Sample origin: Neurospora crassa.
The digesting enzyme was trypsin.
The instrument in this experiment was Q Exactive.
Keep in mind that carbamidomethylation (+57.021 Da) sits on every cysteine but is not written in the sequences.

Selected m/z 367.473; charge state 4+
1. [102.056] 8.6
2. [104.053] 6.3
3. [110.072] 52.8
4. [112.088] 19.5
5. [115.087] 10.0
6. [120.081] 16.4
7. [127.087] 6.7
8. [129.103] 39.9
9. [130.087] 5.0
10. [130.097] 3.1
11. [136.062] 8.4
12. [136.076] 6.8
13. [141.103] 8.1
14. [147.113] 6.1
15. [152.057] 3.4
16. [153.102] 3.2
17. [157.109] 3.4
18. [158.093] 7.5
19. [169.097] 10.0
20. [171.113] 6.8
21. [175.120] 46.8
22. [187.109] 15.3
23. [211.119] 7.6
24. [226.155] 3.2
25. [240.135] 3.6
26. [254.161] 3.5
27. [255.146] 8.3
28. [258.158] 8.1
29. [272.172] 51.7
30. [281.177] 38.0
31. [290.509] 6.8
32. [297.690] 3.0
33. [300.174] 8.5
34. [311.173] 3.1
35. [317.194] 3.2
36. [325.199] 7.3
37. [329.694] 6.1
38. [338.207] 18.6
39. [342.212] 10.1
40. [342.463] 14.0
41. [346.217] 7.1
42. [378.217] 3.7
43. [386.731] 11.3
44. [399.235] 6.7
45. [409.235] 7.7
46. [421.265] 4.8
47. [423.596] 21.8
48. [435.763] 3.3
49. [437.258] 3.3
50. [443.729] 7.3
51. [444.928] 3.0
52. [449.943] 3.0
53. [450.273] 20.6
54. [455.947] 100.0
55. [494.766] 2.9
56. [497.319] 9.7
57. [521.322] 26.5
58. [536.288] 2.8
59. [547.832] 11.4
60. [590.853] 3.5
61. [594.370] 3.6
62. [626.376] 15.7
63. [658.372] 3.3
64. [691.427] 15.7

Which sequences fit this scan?
TPARPPRPPPKPR (very strong)

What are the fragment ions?
y1 +R = 175.120; y2 +P = 272.172; y4 +PK = 497.319; y5 +P = 594.370; y5++ = 297.690; y6 +P = 691.427; y6++ = 346.217; y9++ +PPR = 521.322; y11+++ +AR = 423.596; y12+++ +P = 455.947; y12++++ = 342.212; b8++ = 437.258; y1-H2O = 157.109; y1-NH3 = 158.093; y2-H2O = 254.161; y2-NH3 = 255.146; y10-NH3++ = 590.853; y11-NH3++ = 626.376; a2 = 171.113; int. PA-CO = 141.103; int. PA = 169.097; int. PK = 226.155; int. PAR = 325.199; imm(R-NH3) = 112.088; y12++++ M+1 = 342.463